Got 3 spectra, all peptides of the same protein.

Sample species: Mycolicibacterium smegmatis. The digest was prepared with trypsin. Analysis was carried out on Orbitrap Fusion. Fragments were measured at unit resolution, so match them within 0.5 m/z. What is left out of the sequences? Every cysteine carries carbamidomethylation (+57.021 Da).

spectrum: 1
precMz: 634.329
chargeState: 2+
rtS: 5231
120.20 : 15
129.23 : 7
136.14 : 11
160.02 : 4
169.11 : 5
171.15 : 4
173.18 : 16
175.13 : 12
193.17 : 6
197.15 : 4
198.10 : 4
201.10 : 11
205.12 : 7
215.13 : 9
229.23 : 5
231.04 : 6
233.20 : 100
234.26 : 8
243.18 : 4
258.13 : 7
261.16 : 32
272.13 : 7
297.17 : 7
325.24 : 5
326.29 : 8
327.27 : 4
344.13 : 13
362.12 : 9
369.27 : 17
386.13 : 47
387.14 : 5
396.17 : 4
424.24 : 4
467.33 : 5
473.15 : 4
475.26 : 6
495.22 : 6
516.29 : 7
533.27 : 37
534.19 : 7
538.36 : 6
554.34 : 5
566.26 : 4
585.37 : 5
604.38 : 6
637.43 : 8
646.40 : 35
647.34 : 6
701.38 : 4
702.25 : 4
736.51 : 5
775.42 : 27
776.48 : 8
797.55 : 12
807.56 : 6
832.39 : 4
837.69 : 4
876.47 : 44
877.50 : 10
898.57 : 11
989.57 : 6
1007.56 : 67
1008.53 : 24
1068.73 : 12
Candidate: FIMTEIFPGGR
ID confidence: 99%
What each peak is:
y1 175.13
y2-NH3 215.13
a2 233.20
b2-H2O 243.18
b2 261.16
y3-NH3 272.13
y4-NH3 369.27
y4 386.13
y4 iso1 387.14
b4-H2O 475.26
y5-NH3 516.29
y5 533.27
y5 iso1 534.19
b5-H2O 604.38
y6 646.40
y6 iso1 647.34
y7 775.42
y7 iso1 776.48
y8 876.47
y8 iso1 877.50
y9-H2O 989.57
y9 1007.56
y9 iso1 1008.53

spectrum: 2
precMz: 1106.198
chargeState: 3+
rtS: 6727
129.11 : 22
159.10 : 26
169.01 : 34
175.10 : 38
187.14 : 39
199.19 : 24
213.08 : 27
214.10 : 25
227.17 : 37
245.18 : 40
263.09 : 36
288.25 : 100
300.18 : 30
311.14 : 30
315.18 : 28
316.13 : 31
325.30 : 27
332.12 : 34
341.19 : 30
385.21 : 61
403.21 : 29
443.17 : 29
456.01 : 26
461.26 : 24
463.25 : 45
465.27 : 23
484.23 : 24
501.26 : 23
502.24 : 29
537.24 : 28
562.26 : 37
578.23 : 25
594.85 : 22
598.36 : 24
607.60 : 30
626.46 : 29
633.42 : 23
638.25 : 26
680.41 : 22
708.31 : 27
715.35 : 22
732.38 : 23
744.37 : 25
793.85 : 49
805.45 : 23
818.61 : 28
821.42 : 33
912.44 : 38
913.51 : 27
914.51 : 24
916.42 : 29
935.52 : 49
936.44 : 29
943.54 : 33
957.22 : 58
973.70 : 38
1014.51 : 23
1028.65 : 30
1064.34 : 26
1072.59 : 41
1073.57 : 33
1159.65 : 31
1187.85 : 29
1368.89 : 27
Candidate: YPAFFDMAYNALPDDGVMLLHNITGFDLR
ID confidence: 99%
What each peak is:
y1 175.10
y2 288.25
b3 332.12
y3 403.21
b4-H2O 461.26
a5 598.36
b5 626.46
y6 708.31
y12 2+ 715.35
y14 2+ 793.85
y7 821.42
y8 935.52
y8 iso1 936.44
b8 943.54
y17 2+ 957.22
y9 1072.59
y9 iso1 1073.57
y21 2+ 1187.85

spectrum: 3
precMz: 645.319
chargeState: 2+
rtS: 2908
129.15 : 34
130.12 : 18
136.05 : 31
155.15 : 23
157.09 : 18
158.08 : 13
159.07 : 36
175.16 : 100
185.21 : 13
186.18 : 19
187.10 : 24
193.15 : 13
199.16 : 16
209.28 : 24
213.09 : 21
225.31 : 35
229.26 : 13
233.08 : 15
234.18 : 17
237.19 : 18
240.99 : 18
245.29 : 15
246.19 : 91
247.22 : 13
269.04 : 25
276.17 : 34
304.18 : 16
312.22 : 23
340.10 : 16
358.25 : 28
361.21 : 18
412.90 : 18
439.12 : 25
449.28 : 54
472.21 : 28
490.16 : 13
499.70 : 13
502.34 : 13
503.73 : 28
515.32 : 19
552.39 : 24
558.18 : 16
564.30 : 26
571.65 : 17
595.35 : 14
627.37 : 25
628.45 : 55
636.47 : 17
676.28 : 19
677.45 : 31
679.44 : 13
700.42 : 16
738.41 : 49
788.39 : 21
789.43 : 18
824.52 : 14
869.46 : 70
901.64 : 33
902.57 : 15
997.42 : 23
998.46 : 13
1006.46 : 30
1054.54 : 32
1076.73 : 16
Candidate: LGLHMTFEDAR
ID confidence: 99%
What each peak is:
y1-H2O 157.09
y1 175.16
y2 246.19
y3 361.21
y4 490.16
y8 2+ 503.73
b5 552.39
prec-H2O 2+ 636.47
y6 738.41
y7 869.46
y8 1006.46

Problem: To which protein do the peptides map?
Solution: Cyclopropane-fatty-acyl-phospholipid synthase 1 (MSMEG_1350, A0QS49).

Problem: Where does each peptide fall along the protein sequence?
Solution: YPAFFDMAYNALPDDGVMLLHNITGFDLR (146-174), LGLHMTFEDAR (179-189), FIMTEIFPGGR (193-203).

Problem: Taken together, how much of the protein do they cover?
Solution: 18% of the sequence (51 out of 286 residues).